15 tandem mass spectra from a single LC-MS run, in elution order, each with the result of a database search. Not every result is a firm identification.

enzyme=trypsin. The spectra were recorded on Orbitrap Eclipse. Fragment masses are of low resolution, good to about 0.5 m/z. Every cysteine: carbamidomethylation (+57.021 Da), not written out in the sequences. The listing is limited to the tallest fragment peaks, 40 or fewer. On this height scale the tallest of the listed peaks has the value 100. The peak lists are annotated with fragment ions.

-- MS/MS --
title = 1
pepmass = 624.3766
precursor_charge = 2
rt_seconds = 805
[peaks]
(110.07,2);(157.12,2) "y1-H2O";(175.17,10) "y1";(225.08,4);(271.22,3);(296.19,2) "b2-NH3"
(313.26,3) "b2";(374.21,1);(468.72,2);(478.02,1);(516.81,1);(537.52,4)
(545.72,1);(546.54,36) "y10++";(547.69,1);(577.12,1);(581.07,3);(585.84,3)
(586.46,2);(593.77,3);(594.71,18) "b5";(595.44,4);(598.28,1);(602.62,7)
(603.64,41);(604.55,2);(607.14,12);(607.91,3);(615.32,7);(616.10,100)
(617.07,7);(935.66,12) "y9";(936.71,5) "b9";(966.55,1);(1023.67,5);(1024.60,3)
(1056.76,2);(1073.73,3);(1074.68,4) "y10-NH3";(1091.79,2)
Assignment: RRPIATAGLHR - 0.99
Chemical formula: C53H94N22O13
Backbone bonds with an ion: 5 of 10
Residues whose order the peaks leave open: P3-A5, T6-L9

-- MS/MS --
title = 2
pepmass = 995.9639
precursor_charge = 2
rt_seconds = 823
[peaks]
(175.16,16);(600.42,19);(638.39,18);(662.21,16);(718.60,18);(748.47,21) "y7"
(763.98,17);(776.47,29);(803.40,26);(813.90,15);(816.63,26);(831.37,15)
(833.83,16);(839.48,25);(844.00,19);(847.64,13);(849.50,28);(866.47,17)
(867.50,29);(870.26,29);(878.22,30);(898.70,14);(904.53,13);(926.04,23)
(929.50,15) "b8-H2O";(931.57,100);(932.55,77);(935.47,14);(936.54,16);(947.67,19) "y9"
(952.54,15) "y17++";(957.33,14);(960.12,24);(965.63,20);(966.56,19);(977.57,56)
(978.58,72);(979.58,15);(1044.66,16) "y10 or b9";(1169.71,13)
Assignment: SQSEEQEEPAKTDQAVSK - 0.60 or GWRPAGGGAAACGASSACIGR with an M+1 precursor - 0.05
Another sequence also explains some of the peaks.

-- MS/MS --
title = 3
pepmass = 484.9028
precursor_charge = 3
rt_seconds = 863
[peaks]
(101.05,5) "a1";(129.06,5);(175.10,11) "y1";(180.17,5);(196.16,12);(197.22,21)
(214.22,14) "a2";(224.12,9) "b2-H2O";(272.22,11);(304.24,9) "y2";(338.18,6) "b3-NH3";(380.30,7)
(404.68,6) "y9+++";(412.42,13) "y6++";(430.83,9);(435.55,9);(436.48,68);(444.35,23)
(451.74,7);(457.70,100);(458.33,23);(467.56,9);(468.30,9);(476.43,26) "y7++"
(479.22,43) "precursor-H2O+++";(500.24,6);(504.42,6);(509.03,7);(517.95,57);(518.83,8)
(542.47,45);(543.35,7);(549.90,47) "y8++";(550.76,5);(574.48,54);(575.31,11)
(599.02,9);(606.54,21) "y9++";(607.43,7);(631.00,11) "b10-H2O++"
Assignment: QLIM[Oxidation]QSEM[Oxidation]RER - 0.99
Chemical formula: C57H101N19O21S2
Backbone bonds with an ion: 6 of 10
Residues whose order the peaks leave open: Q1-L2, S6-R9

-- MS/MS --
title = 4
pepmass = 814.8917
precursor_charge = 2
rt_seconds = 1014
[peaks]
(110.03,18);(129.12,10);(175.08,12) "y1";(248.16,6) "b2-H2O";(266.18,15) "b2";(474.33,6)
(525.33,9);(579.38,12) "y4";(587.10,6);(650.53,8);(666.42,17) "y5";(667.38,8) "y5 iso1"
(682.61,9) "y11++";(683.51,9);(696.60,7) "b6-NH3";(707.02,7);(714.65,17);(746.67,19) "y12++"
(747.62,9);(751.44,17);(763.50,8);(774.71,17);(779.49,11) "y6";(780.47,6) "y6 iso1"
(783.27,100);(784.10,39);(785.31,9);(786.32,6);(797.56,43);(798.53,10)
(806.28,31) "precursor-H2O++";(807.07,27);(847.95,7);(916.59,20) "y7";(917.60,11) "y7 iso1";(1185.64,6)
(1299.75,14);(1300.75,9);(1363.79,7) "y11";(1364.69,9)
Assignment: HKNM[Oxidation]SVHLSPCFR - 0.99
Chemical formula: C69H109N23O19S2
Backbone bonds with an ion: 7 of 12
Residues whose order the peaks leave open: N3-V6, P10-F12

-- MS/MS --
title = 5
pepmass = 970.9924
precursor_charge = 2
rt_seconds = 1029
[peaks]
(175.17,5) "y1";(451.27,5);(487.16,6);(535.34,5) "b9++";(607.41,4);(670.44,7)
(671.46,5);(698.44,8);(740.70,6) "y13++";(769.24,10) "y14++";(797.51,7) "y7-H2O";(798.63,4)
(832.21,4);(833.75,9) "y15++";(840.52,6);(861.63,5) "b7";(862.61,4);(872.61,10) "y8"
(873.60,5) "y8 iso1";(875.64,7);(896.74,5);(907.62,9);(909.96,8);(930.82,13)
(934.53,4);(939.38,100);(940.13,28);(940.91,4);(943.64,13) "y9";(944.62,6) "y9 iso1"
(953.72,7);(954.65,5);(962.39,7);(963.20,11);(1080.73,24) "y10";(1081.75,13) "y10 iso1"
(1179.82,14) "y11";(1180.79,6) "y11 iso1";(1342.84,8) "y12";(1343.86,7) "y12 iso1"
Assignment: KM[Oxidation]EGHYVHAGNIIATQR - 0.99
Chemical formula: C83H133N27O25S
Backbone bonds with an ion: 9 of 16
Residues whose order the peaks leave open: K1-M2, G10-Q16

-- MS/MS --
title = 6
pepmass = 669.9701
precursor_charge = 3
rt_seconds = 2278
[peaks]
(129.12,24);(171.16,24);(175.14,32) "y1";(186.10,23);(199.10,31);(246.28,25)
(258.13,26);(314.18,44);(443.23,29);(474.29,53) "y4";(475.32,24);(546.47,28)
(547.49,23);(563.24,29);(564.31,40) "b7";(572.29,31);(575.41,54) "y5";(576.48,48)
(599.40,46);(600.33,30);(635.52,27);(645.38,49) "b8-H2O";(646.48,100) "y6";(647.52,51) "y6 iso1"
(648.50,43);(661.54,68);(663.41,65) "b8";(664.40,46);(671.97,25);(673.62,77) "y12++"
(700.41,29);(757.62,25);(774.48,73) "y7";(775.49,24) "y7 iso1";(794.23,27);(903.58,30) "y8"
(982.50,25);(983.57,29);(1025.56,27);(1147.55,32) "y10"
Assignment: SM[Oxidation]ASGGGVPTDEEQATGLER - 0.90
Chemical formula: C79H130N24O35S
Backbone bonds with an ion: 9 of 19
Residues whose order the peaks leave open: S1-G7, P9-T10, D11-E12, G17-E19

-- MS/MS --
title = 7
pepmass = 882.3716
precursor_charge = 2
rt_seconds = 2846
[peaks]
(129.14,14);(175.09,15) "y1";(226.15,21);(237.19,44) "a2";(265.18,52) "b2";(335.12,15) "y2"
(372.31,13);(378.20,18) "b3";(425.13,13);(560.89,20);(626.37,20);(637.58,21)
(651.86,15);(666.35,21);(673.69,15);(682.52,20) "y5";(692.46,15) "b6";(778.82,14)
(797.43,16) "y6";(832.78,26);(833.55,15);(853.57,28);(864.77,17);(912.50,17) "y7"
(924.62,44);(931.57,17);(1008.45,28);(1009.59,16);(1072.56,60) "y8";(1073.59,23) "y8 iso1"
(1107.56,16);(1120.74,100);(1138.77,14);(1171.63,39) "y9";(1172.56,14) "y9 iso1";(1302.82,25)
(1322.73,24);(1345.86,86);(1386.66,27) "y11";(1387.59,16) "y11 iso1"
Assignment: TYISQVCDDTM[Oxidation]VCR - 0.99
Chemical formula: C70H114N20O27S3
Backbone bonds with an ion: 9 of 13
Residues whose order the peaks leave open: T1-Y2, S4-Q5, T10-V12

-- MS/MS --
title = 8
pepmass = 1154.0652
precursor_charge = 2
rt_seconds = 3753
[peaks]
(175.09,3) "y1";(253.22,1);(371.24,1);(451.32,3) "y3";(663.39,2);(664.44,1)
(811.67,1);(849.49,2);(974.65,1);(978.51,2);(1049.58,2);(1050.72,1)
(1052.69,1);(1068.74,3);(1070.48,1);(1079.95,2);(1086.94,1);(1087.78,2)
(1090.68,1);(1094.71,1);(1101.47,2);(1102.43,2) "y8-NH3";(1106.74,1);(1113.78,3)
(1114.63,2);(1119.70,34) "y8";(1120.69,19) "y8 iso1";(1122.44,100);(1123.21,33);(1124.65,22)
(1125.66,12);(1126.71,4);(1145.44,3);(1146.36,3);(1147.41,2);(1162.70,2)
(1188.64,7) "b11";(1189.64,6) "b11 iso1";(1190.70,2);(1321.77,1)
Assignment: IREGM[Oxidation]AALQSDPWQQELYR - 0.60

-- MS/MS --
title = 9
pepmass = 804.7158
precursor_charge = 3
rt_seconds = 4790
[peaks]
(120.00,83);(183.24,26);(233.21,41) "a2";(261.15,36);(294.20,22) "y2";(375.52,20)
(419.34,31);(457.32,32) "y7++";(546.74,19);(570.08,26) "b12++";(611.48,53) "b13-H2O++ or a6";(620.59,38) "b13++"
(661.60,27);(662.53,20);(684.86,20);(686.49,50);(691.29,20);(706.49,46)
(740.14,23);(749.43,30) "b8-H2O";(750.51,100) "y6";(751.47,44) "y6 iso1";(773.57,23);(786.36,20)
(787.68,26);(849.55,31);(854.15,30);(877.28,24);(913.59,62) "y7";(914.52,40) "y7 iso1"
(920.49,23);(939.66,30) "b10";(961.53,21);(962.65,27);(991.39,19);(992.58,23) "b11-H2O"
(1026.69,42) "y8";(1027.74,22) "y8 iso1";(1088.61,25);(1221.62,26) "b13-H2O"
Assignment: FISGSM[Oxidation]AGATAQTFIYPMEVM[Oxidation]K - 0.80 or FISGSM[Oxidation]AGATAQTFIYPM[Oxidation]EVMK - 0.10
The doubt is over which residue is modified.

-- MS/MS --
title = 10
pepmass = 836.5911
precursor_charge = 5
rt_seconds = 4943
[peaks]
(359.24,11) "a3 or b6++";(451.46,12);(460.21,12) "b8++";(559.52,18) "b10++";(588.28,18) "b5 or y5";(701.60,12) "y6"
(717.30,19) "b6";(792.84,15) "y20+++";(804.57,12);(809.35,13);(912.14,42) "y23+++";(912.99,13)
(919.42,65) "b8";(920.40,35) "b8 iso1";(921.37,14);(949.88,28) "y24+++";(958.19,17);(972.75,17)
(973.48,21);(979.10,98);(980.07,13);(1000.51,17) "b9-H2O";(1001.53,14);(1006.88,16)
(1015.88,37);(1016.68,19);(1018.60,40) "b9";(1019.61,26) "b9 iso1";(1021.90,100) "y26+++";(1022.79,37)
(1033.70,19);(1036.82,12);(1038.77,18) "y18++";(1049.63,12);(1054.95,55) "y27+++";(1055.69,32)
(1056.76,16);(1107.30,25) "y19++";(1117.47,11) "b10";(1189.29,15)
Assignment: RDDSNESDVVESLDEIYHTGTFAQIHEM[Oxidation]QDLGDKLR - 0.90
Chemical formula: C175H272N50O67S
Backbone bonds with an ion: 10 of 35
Residues whose order the peaks leave open: R1-E6, S7-D8, E11-S12, D14-I16, T19-D30, L31-R36

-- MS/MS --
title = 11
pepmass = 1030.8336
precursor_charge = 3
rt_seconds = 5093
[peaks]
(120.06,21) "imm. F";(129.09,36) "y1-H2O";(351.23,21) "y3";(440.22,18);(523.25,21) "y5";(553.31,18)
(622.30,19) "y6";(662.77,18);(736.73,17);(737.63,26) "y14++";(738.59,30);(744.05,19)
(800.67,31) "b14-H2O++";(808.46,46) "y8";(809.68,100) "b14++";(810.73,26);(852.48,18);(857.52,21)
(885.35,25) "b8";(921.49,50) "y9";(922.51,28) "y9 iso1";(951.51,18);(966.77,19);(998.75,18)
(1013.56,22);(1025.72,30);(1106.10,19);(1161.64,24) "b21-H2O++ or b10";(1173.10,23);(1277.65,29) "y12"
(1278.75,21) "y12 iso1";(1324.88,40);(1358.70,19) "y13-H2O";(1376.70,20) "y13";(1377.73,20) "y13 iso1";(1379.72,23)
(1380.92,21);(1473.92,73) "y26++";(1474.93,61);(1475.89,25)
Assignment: GSNTCEVHFENTKIPVENILGEVGDGFK - 0.90
Chemical formula: C134H208N36O46S
Backbone bonds with an ion: 10 of 27
Residues whose order the peaks leave open: G1-S2, N3-H8, F9-I14, E17-I19, G21-E22, G24-D25, G26-K28

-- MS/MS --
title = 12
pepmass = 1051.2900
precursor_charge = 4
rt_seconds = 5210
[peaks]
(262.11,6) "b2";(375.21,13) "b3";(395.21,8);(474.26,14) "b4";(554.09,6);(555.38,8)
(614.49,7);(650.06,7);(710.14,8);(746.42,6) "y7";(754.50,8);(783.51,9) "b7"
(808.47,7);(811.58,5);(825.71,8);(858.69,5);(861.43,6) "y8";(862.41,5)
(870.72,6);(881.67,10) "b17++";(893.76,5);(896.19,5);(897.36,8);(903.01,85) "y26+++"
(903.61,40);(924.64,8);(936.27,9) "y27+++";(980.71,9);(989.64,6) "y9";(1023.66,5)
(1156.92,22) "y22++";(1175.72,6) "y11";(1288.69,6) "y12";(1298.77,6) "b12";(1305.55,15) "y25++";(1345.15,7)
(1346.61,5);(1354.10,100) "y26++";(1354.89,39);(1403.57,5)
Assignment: M[Oxidation]NIVPIVNTNDAVVPPAEPNSDLQGVNVISVKDNDSLAAR - 0.90
Chemical formula: C179H297N51O63S
Backbone bonds with an ion: 15 of 39
Residues whose order the peaks leave open: M1-N2, P5-V7, N8-A12, P16-A17, P19-V28, S30-V31, N34-R40

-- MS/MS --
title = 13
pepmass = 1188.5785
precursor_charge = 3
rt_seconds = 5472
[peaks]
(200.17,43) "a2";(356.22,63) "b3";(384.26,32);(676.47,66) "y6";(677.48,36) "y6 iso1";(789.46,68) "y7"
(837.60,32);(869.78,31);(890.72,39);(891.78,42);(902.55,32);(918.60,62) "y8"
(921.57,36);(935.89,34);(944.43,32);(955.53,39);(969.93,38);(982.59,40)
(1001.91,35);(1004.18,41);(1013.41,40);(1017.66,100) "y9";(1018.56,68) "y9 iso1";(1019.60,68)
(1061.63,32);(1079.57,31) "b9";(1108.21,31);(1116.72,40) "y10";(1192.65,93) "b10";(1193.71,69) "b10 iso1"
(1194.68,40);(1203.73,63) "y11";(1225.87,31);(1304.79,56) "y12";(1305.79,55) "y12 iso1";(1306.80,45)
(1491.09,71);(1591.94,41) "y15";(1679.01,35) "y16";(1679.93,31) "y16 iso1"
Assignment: NLQFEDGKM[Oxidation]IPASQYFSTGETSVVELTAEEVK - 0.90
Chemical formula: C156H243N37O56S
Backbone bonds with an ion: 12 of 31
Residues whose order the peaks leave open: N1-Q3, F4-M9, P11-F16, T18-E20, T27-K32

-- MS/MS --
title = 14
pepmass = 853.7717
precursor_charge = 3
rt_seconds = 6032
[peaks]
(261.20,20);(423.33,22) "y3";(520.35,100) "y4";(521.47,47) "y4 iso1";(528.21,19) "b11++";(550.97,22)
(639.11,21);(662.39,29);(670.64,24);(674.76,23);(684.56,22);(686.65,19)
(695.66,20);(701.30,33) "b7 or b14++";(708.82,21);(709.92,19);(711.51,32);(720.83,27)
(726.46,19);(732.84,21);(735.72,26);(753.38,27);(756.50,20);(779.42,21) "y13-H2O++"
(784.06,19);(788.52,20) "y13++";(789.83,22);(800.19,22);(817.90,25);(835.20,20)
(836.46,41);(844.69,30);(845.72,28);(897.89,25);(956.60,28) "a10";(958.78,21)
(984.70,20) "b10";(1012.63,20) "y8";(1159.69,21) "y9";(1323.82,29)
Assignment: IGIAAQM[Oxidation]LGLAQGCFDYTIPYIK - 0.90
Chemical formula: C117H183N27O33S2
Backbone bonds with an ion: 6 of 22
Residues whose order the peaks leave open: I1-L10, Q12-C14, D16-I19, Y21-K23

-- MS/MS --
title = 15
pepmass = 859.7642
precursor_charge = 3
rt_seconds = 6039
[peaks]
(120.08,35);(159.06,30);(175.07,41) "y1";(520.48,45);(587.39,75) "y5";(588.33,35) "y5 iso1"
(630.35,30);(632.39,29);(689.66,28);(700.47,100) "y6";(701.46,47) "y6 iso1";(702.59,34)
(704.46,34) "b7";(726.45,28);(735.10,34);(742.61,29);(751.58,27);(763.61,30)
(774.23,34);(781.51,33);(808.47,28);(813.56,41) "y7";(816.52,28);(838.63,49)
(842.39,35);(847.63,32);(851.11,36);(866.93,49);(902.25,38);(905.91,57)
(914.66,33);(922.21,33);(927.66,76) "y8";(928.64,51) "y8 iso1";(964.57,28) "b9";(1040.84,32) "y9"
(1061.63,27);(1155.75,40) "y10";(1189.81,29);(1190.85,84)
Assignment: TSGDTLELM[Oxidation]EESLDINLLNNAIR - 0.90
Chemical formula: C107H181N29O42S
Backbone bonds with an ion: 9 of 22
Residues whose order the peaks leave open: T1-E7, L8-M9, E10-L13, N19-I22